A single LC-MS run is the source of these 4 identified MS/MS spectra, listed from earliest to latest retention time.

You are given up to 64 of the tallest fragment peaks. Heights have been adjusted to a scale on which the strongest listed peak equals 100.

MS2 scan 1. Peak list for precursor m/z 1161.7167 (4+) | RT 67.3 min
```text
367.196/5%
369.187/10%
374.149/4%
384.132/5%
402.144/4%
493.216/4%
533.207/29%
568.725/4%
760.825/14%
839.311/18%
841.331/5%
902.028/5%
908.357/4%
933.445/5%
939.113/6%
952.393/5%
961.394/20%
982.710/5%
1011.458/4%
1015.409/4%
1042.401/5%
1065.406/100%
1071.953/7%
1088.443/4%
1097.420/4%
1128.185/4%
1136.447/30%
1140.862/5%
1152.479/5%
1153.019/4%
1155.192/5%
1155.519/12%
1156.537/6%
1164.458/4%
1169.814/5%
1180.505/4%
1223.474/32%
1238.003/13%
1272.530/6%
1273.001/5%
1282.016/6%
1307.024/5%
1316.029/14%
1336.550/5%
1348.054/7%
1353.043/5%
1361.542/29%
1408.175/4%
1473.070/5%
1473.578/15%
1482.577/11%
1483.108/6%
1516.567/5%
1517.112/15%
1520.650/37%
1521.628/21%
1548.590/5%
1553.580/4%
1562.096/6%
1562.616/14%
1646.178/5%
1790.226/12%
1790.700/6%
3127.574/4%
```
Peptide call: RPDFC[+57.0215]PFQC[+57.0215]PAHSHYELC[+57.0215]GDSC[+57.0215]PGSC[+57.0215]PSLSAPEGC[+57.0215]ESAC[+57.0215]R via the M+1 peak
How sure: 90%
Formula: C189H280N58O66S7; Calculated monoisotopic mass: 4641.8382 Da; Share of listed intensity explained: 63%
Peak assignments: y9 = 1065.406, y14 = 1520.650, y11 = 1223.474, y10 = 1136.447, y9 2+ = 533.207, b22 2+ = 1361.542, y18 2+ = 961.394, y7 = 839.311, b25-NH3 2+ = 1473.578, y14 2+ = 760.825, b20 2+ = 1238.003, b3 = 369.187, b17 2+ = 1071.953, b26 2+ = 1562.096, b21-H2O 2+ = 1272.530, y12 = 1336.550, b25-H2O 2+ = 1473.070, y18-H2O 2+ = 952.393, b22-NH3 2+ = 1353.043, b30 3+ = 1169.814, b21-NH3 2+ = 1273.001, b19 2+ = 1180.505, y10 2+ = 568.725, internal-SC[+57.0215]PG = 402.144, b16 2+ = 1015.409, y4 = 493.216, b26-NH3 2+ = 1553.580

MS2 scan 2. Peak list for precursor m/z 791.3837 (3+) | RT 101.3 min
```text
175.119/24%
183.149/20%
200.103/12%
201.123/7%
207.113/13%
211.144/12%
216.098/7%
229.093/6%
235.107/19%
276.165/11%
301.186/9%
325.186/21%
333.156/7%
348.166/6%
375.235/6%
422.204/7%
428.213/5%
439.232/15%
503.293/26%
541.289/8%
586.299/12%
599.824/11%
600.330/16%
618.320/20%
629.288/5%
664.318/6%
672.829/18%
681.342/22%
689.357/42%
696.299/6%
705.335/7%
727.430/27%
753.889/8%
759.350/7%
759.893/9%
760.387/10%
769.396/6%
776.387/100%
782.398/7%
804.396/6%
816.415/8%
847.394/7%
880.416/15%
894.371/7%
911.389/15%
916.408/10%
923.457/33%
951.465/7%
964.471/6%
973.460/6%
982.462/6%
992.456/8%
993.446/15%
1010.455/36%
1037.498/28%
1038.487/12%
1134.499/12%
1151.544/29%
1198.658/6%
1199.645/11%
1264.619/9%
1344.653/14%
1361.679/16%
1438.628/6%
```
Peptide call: YAFGQETNVPLNNFSADQVTR via the M+1 peak
How sure: 90%
Formula: C104H155N29O35; Calculated monoisotopic mass: 2370.1240 Da; Share of listed intensity explained: 66%
Peak assignments: y7 = 776.387, y6 = 689.357, b9 = 1010.455, y8 = 923.457, y10 = 1151.544, y9 = 1037.498, y4 = 503.293, y1 = 175.119, y12 2+ = 681.342, internal-PLN = 325.186, internal-PL-CO = 183.149, y5 = 618.320, b2 = 235.107, y12-NH3 2+ = 672.829, y12 = 1361.679, b8 = 911.389, internal-PLNN = 439.232, y12-NH3 = 1344.653, a2 = 207.113, internal-PL = 211.144, internal-PLNNF = 586.299, y2 = 276.165, y11 = 1264.619, internal-VT = 201.123, internal-FGQ = 333.156, internal-TN = 216.098, internal-NN = 229.093, b6 = 696.299, a9 = 982.462, y3 = 375.235

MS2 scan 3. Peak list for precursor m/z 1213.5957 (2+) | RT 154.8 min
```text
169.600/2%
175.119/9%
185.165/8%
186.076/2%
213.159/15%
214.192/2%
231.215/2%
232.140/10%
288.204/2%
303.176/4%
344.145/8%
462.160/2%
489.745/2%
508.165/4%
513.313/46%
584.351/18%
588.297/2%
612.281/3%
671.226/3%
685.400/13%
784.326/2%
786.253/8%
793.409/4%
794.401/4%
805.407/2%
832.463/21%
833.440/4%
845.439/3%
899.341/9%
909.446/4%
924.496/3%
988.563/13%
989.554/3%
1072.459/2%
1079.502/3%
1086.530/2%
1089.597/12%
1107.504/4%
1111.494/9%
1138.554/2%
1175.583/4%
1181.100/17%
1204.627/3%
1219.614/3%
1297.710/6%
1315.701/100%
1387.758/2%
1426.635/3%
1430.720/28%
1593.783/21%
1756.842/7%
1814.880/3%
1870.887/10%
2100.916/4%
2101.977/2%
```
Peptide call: VLLN[+0.9840]DGGYYDPETGVFTAPLAGR
How sure: 99%
Formula: C110H164N26O36; Calculated monoisotopic mass: 2425.1802 Da; Share of listed intensity explained: 74%
Peak assignments: y13 = 1315.701, y5 = 513.313, y14 = 1430.720, y8 = 832.463, y15 = 1593.783, y6 = 584.351, b2 = 213.159, y10 = 988.563, y7 = 685.400, y11 = 1089.597, y2 = 232.140, y18 = 1870.887, b10 = 1111.494, y1 = 175.119, internal-LN[+0.9840]D = 344.145, a2 = 185.165, y16 = 1756.842, y3 = 303.176, y21 2+ = 1107.504, y20 = 2100.916

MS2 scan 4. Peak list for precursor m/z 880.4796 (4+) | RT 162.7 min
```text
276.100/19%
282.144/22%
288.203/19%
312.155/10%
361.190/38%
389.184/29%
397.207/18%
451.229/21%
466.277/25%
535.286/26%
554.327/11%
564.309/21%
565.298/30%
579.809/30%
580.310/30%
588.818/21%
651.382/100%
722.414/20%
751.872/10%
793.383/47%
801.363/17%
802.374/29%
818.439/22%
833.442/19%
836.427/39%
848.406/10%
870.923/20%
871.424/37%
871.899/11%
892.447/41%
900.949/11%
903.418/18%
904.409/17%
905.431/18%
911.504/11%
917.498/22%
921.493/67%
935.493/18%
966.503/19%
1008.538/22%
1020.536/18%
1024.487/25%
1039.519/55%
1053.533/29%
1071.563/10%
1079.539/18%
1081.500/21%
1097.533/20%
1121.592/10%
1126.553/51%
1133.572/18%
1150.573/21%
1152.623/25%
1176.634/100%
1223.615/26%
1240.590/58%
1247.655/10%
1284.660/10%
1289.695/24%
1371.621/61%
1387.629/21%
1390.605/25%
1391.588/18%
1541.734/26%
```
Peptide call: LPPGVDPAAVTSALSPEGVLSIQAAPASAQAPPPAAAK via the M+1 peak
How sure: 90%
Formula: C157H257N41O50; Calculated monoisotopic mass: 3516.8828 Da; Share of listed intensity explained: 30%
Peak assignments: y7 = 651.382, b13 = 1176.634, y20-NH3 2+ = 921.493, y13-NH3 2+ = 580.310, y13-H2O 2+ = 579.809, b14 = 1289.695, b9 = 818.439, b10 = 917.498, y11 = 1008.538, y13 2+ = 588.818, y8 = 722.414, y9-NH3 = 833.442, y6 = 554.327, y14 = 1247.655, internal-VDP = 312.155, y23 2+ = 1071.563

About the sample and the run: The origin of the sample is Homo sapiens. Sample details: material: colon mucosal biopsy (sigmoid colon); clinical group: healthy; treatment: formalin-fixed paraffin-embedded; time: 30 min at room temperature before stabilization; method: label-free nanoLC-MS/MS, Q Exactive Plus, positive HCD. The proteins were cleaved with trypsin. Method used for fragmentation: HCD.